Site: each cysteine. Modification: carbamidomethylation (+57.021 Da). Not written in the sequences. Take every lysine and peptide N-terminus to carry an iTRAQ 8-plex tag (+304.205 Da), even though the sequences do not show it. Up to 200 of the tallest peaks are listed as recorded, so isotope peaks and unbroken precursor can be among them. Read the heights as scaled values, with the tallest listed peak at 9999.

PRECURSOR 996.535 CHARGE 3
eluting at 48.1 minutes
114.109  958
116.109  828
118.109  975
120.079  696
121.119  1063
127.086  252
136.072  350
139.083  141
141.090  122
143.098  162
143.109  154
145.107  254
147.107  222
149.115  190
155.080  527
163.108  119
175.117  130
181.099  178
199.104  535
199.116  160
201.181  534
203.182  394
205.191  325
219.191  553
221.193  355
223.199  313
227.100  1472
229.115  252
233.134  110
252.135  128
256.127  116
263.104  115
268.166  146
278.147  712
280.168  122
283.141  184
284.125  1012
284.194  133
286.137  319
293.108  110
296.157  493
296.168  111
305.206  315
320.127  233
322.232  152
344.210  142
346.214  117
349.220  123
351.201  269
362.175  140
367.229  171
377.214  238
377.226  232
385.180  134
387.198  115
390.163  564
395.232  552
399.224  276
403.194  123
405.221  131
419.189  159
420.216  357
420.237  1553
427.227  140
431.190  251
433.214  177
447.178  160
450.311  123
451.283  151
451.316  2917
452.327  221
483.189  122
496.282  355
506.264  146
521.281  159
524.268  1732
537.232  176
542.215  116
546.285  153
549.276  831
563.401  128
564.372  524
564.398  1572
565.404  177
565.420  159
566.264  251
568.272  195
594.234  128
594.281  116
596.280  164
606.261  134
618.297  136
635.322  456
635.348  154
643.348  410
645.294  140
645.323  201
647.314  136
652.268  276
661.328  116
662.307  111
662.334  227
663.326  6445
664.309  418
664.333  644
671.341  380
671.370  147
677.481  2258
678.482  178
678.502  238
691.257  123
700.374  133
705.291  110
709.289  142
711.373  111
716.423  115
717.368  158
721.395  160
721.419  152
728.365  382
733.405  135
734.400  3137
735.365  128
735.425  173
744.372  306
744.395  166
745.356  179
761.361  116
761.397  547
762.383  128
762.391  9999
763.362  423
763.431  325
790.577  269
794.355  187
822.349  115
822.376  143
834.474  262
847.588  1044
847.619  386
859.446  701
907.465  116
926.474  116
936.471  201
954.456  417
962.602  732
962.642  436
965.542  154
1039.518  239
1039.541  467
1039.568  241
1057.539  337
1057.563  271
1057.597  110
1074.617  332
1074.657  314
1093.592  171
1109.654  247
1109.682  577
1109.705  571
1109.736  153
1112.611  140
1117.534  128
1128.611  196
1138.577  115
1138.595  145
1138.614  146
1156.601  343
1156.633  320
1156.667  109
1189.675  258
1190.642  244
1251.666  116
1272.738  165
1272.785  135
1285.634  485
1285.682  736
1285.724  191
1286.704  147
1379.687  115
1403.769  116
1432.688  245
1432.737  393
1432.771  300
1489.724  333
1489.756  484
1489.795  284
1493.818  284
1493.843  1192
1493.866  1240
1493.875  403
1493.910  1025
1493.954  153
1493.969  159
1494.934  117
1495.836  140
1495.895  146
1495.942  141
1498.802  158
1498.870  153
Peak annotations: 451.316 -> y1+, 564.398 -> y2+, 677.481 -> y3+, 790.577 -> y4+, 847.588 -> y5+, 962.602 -> y6+, 1109.682 -> y7+, 1272.738 -> y8+, 420.237 -> b1+, 549.276 -> b2+, 663.326 -> b3+, 762.391 -> b4+, 859.446 -> b5+, 1057.539 -> b7+, 1156.601 -> b8+, 1285.634 -> b9+, 1432.737 -> b10+, 1489.756 -> b11+, 907.465 -> y13-H2O++, 645.323 -> b3-H2O+, 744.372 -> b4-H2O+, 745.356 -> b4-NH3+, 1039.541 -> b7-H2O+, 1138.595 -> b8-H2O+, 521.281 -> a2+, 635.322 -> a3+, 734.400 -> a4+, 1128.611 -> a8+, 127.086 -> internal GP-CO, 155.080 -> internal GP, 227.100 -> internal PE, 229.115 -> internal VE, 263.104 -> internal FD, 278.147 -> internal PPT-H2O, 284.125 -> internal GPE, 284.194 -> internal GII, 286.137 -> internal DGI, 296.157 -> internal PPT, 390.163 -> internal PEY, 399.224 -> internal DGII, 431.190 -> internal EFGP, 483.189 -> internal YFDG, 524.268 -> internal PPTVE, 537.232 -> internal PEYF, 671.341 -> internal PPTVEF, 136.072 -> imm Y, 114.109 -> reporter, 116.109 -> reporter, 118.109 -> reporter, 121.119 -> reporter, 565.404 -> y2+ M+1, 664.333 -> b3+ M+1, 678.482 -> y3+ M+1
Candidate peptides: {"DENVPPTVEFGPEYFDGIIIK": "99%"}
PTMs: only the fixed ones; Backbone bonds with an ion: 18 of 20; From protein: Titin (TTN, A0ABI8A553); Position in protein: 30094-30114; Species: Felis catus; Observed mass: 2986.583 Da; Order not fixed by the main ion series: P6-T7, P12-E13

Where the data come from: Material from Felis catus was analysed. Conditions of this sample: time: 7 days post-infection. Digestion: trypsin. MS used: TripleTOF 5600.